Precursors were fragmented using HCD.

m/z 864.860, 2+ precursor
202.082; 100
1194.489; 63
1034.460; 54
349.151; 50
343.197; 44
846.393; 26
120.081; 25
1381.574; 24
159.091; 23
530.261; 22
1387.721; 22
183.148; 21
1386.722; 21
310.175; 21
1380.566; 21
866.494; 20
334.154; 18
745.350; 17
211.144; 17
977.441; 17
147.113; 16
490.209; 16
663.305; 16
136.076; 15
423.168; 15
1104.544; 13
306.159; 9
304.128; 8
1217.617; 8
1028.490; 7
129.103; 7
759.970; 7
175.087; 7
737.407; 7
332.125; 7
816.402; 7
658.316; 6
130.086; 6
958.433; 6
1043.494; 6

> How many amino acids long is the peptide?
Its length is 14 residues.

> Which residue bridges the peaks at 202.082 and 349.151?
The match is phenylalanine (F): gap 147.069, residue mass 147.068.

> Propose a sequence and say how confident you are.
#1 SNFWC[Carbamidomethyl]GMTSQGYYK (prob. 99%)

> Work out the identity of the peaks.
147.113 = y(1) +K, 310.175 = y(2) +Y, 530.261 = y(4) +GY, 658.316 = y(5) +Q, 745.350 = y(6) +S, 846.393 = y(7) +T, 977.441 = y(8) +M, 1034.460 = y(9) +G, 1194.489 = y(10) +C[Carbamidomethyl], 1380.566 = y(11) +W, 202.082 = b(2) +SN, 349.151 = b(3) +F, 129.103 = y(1)-H2O, 130.086 = y(1)-NH3, 332.125 = b(3)-NH3, 306.159 = int FW-CO, 334.154 = int FW, 120.081 = immonium F, 136.076 = immonium Y, 159.091 = immonium W, 1381.574 = y(11) M+1

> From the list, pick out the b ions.
b2 and b3.

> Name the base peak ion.
m/z 202.082 corresponds to b(2), i.e. the first 2 residues (SN), charge 1+.